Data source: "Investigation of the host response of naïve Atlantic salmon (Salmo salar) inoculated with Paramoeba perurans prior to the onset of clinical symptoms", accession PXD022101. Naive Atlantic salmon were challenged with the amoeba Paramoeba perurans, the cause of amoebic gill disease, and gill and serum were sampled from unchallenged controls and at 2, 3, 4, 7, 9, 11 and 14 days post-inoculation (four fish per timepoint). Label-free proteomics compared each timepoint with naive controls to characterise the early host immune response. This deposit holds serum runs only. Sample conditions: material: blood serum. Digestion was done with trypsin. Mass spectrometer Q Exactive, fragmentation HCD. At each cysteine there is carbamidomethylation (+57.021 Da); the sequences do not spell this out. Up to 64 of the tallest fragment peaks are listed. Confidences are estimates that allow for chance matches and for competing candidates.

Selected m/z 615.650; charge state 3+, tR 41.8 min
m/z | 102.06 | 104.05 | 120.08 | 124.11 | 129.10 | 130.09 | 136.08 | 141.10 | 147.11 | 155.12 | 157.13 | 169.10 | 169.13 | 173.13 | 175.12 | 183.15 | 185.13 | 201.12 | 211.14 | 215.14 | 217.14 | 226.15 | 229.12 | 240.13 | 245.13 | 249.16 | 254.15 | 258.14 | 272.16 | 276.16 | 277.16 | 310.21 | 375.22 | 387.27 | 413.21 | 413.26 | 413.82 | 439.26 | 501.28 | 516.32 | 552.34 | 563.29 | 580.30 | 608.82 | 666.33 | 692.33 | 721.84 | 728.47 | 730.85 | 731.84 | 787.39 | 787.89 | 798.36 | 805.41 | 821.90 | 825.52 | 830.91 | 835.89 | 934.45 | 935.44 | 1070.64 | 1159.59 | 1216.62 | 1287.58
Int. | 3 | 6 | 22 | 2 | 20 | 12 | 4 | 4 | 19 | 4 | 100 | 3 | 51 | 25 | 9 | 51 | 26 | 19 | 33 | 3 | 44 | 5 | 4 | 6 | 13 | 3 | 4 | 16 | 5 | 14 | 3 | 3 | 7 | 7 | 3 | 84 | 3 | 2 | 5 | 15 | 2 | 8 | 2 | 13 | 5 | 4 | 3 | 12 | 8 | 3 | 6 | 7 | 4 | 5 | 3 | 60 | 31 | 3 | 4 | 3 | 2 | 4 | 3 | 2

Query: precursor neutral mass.
It is 1843.928 Da, since (m/z − 1.00728) × 3 gives that value.

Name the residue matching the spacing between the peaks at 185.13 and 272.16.
gap=87.03; residue=serine (S); residue mass=87.03

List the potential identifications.
ALSLEDGPKELEGMVEK - high, 99%

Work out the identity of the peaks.
157.13 a2, 830.91 y15 2+, 185.13 b2, 129.10 y1-H2O, 147.11 y1, 258.14 y2-H2O, 276.16 y2, 608.82 y11 2+, 130.09 y1-NH3, 730.85 y13 2+, 563.29 y5, 375.22 y3, 787.89 y14 2+ 13C, 104.05 Imm-M, 787.39 y14 2+, 666.33 y12 2+, 805.41 y7, 272.16 b3, 934.45 y8, 254.15 b3-H2O, 692.33 y6, 1159.59 y10, 1216.62 y11, 821.90 y15-H2O 2+, 721.84 y13-H2O 2+, 102.06 Imm-E, 580.30 y10 2+

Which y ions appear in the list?
y1, y2, y3, y5, y6, y7, y8, y10, y11, y12, y13, y14 and y15.

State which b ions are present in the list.
b2 and b3.

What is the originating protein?
Complement C5 isoform X1 (c5, A0A1S3PRG9), residues 303 to 319.

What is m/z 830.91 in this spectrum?
m/z 830.91 is labelled y15 2+, which refers to the last 15 residues (SLEDGPKELEGMVEK), charge 2+.